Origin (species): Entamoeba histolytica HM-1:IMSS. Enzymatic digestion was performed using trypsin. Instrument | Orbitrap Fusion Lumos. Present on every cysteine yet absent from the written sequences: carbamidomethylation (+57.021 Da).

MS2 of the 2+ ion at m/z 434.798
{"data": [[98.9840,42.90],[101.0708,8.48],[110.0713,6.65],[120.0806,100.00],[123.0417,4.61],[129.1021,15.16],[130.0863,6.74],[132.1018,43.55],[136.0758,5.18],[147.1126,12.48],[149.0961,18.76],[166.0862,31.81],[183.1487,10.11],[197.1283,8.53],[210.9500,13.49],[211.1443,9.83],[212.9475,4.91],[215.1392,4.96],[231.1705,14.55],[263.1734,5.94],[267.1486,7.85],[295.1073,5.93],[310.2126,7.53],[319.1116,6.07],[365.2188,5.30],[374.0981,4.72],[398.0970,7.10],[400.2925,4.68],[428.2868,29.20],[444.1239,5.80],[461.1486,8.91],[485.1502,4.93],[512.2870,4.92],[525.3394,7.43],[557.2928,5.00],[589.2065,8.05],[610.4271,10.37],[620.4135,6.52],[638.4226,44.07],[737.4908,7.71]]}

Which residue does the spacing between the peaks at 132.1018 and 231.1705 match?
The residue matching the gap of 99.0687 is valine (V), residue mass 99.0684.

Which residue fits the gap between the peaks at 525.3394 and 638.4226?
The distance between the peaks is 113.0832, which fits the residue mass of leucine or isoleucine (L/I), 113.0841.

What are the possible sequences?
- KVTVPLVL (prob. 0.98)

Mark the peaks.
132.1018 [y1], 211.1443 [b2-NH3], 231.1705 [y2], 263.1734 [b5 2+], 310.2126 [int(VPL)], 400.2925 [a4], 428.2868 [b4], 525.3394 [b5], 610.4271 [a6], 620.4135 [b6-H2O], 638.4226 [b6], 737.4908 [b7]

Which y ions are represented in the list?
y1 and y2.